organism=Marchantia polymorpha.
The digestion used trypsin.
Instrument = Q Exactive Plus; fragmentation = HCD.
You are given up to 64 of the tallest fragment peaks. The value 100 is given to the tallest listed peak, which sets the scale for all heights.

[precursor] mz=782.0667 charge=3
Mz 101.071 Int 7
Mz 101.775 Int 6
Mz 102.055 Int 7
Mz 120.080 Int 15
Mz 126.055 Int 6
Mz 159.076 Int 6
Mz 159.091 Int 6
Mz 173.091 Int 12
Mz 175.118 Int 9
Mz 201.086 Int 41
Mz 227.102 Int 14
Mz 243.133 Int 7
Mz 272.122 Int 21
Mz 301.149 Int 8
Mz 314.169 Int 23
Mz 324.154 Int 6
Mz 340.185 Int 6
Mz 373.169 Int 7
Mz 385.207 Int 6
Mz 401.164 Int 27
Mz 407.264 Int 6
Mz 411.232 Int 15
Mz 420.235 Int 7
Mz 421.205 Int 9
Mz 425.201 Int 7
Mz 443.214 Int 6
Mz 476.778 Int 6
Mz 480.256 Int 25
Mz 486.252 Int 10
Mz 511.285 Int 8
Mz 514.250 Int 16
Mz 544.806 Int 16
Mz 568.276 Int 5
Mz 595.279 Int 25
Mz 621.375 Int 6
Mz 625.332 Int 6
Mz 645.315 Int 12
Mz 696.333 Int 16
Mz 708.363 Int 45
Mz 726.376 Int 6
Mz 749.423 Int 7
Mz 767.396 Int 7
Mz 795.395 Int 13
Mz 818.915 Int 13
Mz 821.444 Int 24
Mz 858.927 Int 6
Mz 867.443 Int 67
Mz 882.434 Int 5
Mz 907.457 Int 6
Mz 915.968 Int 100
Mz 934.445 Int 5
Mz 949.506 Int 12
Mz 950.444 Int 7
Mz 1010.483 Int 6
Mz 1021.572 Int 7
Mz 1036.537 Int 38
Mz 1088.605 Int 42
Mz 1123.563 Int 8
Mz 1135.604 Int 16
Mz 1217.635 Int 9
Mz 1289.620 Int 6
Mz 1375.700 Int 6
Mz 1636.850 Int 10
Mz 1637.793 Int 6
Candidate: AEAELPPPEFQVSQLIDSFAR (confidence 0.99)
Precursor error: +1.5 ppm
Share of listed intensity explained: 67%
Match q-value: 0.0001
Stretches of unproven order: A1-E2, P8-E9, F10-Q11, S18-A20
Ion assignments:
immonium Q: 101.071
immonium E: 102.055
immonium F: 120.080
a(2): 173.091
y(1): 175.118
b(2): 201.086
int PE: 227.102
int EL: 243.133
b(3): 272.122
int AEL: 314.169
int PPE: 324.154
int ELP: 340.185
a(4): 373.169
b(4): 401.164
y(7) 2+: 411.232
int PPPE: 421.205
int EAEL: 443.214
y(4): 480.256
a(5): 486.252
b(5): 514.250
int PPPEF: 568.276
y(5): 595.279
int PPPEFQ: 696.333
y(14) 2+: 818.915
y(7): 821.444
y(15)-NH3 2+: 858.927
y(15) 2+: 867.443
y(16)-NH3 2+: 907.457
y(16) 2+: 915.968
b(9): 934.445
y(8): 949.506
y(9): 1036.537
y(10): 1135.604